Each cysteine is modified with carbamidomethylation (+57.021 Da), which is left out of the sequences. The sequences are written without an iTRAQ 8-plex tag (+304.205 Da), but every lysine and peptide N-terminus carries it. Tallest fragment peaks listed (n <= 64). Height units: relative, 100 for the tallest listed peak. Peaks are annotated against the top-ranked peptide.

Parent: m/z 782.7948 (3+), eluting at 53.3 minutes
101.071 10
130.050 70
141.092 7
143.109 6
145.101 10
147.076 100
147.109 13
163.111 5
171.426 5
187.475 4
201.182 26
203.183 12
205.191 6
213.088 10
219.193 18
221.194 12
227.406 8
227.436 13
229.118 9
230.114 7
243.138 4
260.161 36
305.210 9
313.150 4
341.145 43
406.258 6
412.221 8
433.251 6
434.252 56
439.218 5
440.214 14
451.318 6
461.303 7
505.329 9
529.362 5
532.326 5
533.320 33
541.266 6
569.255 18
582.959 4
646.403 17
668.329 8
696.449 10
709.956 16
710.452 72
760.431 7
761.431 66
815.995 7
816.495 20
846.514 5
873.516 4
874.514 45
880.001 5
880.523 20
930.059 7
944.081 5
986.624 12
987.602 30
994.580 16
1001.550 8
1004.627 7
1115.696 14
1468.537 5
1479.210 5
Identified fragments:
- 147.08: y_1
- 260.16: y_2
- 434.25: b_1
- 533.32: b_2
- 646.40: b_3
- 761.43: b_4
- 874.51: b_5
- 987.60: b_6
- 710.45: b_7^2+
- 816.50: b_9^2+
- 880.52: b_10^2+
- 930.06: b_11^2+
- 994.58: b_12^2+
- 130.05: y_1-NH3
- 243.14: y_2-NH3
- 406.26: a_1
- 505.33: a_2
- 213.09: internal PD
- 229.12: internal ID
- 341.15: internal PDQ
- 440.21: internal PDQV
- 569.26: internal PDQVE
- 101.07: imm(Q)
- 305.21: tag ion
Top hit: EVIDLIKPDQVEVIQ
Assignment confidence: 99%
Modified residues: only the fixed ones; Calculated mass: 2345.3667 Da; Intensity explained: 69%; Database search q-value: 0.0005

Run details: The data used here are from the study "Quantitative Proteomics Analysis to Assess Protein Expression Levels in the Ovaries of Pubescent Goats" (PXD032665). Taxonomy: Capra hircus. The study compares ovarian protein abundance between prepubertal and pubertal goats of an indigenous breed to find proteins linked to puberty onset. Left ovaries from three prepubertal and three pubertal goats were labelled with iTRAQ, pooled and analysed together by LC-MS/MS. Recorded for this sample: strain: Anhui white goat; material: ovary; itraq mix: prepubertal and pubertal ovaries. Cleaved with trypsin. Source instrument: Q Exactive HF.